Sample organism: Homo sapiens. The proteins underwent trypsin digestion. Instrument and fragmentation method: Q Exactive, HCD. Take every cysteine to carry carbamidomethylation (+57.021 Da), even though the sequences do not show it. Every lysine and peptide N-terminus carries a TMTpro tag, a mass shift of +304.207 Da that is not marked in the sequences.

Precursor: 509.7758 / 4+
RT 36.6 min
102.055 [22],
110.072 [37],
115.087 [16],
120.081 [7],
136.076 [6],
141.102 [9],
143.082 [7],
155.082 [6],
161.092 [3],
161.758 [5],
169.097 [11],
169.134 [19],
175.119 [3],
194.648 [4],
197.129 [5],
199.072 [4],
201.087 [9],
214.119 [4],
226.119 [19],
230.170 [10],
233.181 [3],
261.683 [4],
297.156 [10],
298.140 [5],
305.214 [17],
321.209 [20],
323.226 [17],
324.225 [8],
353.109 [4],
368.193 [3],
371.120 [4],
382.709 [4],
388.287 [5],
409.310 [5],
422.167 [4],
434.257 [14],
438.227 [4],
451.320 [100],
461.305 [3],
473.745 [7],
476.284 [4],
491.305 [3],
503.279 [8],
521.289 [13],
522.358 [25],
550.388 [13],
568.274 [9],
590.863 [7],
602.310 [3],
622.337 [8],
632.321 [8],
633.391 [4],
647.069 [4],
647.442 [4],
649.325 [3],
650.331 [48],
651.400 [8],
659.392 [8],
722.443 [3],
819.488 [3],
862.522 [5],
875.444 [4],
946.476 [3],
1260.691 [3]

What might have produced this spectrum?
{"ESEPQAAAEPAEAK": "99%"}

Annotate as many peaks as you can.
102.055 E immonium, 214.119 AAA internal, 261.683 y2^2, 297.156 PQA internal, 298.140 AEP internal, 305.214 cleaved tag, 368.193 PQAA internal, 434.257 b1, 451.320 y1, 503.279 b2-18, 521.289 b2, 522.358 y2, 568.274 PQAAAE internal, 622.337 a3, 632.321 b3-18, 633.391 y3-18, 650.331 b3, 651.400 y3, 722.443 y4, 819.488 y5, 875.444 b5, 946.476 b6

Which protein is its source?
Brain acid soluble protein 1 (BASP1, P80723), residues 39 to 52.